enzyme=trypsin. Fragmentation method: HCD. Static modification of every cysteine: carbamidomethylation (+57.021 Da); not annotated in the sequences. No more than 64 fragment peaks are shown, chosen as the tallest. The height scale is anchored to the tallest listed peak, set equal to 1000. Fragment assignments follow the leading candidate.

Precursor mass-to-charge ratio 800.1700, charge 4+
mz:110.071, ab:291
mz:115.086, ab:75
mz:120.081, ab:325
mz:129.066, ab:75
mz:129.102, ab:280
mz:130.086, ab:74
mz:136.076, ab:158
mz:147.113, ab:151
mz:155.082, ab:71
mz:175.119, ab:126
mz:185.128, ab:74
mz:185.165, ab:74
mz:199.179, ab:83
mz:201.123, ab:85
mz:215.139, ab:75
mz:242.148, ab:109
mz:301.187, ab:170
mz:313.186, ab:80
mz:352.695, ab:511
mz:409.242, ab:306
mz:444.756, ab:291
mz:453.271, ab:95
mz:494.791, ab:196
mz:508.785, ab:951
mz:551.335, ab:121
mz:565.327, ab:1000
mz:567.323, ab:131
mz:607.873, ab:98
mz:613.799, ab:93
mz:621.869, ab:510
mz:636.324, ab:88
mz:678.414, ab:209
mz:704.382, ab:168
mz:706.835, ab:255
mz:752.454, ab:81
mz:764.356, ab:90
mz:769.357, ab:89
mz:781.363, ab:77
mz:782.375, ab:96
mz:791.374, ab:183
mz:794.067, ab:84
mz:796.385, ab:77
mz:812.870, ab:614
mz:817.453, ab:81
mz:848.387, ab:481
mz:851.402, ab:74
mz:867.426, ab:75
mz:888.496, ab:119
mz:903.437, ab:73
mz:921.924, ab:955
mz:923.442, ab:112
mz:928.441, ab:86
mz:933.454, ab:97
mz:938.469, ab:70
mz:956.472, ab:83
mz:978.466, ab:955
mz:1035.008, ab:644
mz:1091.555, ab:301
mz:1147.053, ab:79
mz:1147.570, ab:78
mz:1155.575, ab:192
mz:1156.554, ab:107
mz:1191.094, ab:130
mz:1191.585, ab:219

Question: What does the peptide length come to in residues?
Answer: Its length is 27 residues.

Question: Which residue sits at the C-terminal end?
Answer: Arginine, symbol R.

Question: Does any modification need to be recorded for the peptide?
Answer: No, there is none to report.

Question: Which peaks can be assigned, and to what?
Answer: Imm-H at 110.071 | Imm-F at 120.081 | Imm-Y at 136.076 | y(1) at 175.119 | LA internal at 185.128 | QL internal at 242.148 | LAQ internal at 313.186 | b(6)++ at 352.695 | b(7)++ at 409.242 | b(8)++ at 444.756 | b(9)++ at 508.785 | b(10)++ at 565.327 | b(5) at 567.323 | y(9)++ at 613.799 | b(11)++ at 621.869 | b(12)++ at 678.414 | b(6) at 704.382 | y(11)++ at 706.835 | y(13)++ at 812.870 | y(14)++ at 848.387 | b(8) at 888.496 | y(15)++ at 921.924 | y(16)++ at 978.466 | y(17)++ at 1035.008 | y(18)++ at 1091.555 | y(19)++ at 1155.575 | y(20)++ at 1191.094

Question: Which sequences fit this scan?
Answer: {"RLEPAHLAQLLLFAPDADEEQRYQAFR": "99%"}

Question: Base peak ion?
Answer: At m/z 565.327 the ion is b(10)++, which denotes the first 10 residues (RLEPAHLAQL), charge 2+.

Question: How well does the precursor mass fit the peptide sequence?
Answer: The calculated value is m/z 800.1677, and the resulting error is +2.8 ppm.

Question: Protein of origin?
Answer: Delphilin (GRID2IP, A4D2P6, Homo sapiens), residues 928 to 954; number of other genes with the same peptide: 1.

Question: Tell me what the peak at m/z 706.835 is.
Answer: Peak m/z 706.835 -> y(11)++: the last 11 residues (ADEEQRYQAFR), charge 2+.